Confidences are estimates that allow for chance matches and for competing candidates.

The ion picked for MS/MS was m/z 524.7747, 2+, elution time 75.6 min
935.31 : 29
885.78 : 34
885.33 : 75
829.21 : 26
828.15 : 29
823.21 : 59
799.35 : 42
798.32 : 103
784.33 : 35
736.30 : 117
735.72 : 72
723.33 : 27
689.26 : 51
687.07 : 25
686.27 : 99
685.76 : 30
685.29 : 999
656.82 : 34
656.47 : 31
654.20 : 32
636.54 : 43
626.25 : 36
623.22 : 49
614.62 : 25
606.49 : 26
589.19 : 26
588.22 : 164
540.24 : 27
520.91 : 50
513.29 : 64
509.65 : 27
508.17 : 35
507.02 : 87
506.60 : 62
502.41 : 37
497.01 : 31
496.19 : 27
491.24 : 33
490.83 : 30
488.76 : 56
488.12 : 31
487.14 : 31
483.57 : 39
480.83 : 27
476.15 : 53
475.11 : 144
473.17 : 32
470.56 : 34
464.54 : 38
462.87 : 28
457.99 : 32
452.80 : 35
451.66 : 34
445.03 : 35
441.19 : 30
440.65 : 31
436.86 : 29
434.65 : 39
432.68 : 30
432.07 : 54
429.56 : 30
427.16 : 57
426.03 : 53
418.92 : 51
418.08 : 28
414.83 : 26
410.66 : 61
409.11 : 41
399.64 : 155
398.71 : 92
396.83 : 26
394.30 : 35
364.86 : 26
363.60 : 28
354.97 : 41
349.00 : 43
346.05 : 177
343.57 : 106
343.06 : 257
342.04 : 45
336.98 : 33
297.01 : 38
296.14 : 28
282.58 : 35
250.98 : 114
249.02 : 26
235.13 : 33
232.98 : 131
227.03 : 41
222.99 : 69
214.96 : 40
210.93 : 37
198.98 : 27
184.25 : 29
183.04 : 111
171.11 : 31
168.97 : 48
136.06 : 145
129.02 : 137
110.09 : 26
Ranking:
* YSLPLGGGER	99%
PTMs: none | Calculated monoisotopic mass: 1047.5349 Da | Explained intensity: 38% | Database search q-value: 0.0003 | Measured neutral mass: 1047.535 Da | Order taken from the database: G7-R10
Interpreted peaks: a2 222.99; b2-H2O 232.98; b2 250.98; y7^2 343.57; b3-H2O 346.05; y8^2 399.64; y4 418.08; y5 475.11; y5+i 476.15; y6 588.22; y6+i 589.19; y7 685.29; y8 798.32; y8+i 799.35; y9 885.33

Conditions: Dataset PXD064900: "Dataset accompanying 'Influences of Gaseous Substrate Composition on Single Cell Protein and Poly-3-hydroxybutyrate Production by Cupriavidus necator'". Organism: Cupriavidus necator H16. The sample: strain: H16 (ATCC 17699); material: cell pellet; medium: defined minimal medium DSM 55 modified. Protein cleavage by trypsin. The instrument used was Orbitrap Fusion Lumos. Fragments were measured at unit resolution, so match them within 0.5 m/z.